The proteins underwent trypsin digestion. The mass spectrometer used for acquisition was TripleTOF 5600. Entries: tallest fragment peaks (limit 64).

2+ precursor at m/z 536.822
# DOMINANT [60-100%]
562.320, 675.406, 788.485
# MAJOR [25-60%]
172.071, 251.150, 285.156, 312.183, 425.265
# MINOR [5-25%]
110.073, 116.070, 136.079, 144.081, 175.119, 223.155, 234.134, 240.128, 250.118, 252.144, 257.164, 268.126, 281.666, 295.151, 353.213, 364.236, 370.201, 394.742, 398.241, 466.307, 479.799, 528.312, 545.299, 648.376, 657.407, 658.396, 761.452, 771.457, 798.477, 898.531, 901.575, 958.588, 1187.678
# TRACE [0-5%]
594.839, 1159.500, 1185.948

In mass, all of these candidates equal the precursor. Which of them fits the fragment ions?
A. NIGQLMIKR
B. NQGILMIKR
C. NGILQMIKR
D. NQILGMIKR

C = NGILQMIKR.

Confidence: 90%
Explained peaks: 172.071 = b2; 175.119 = y1; 257.164 = a3; 268.126 = b3-NH3; 285.156 = b3; 394.742 = y6 2+; 398.241 = b4; 479.799 = y8 2+; 528.312 = precursor-NH3 2+; 675.406 = y5; 771.457 = y6-NH3; 788.485 = y6; 898.531 = b8; 901.575 = y7; 958.588 = y8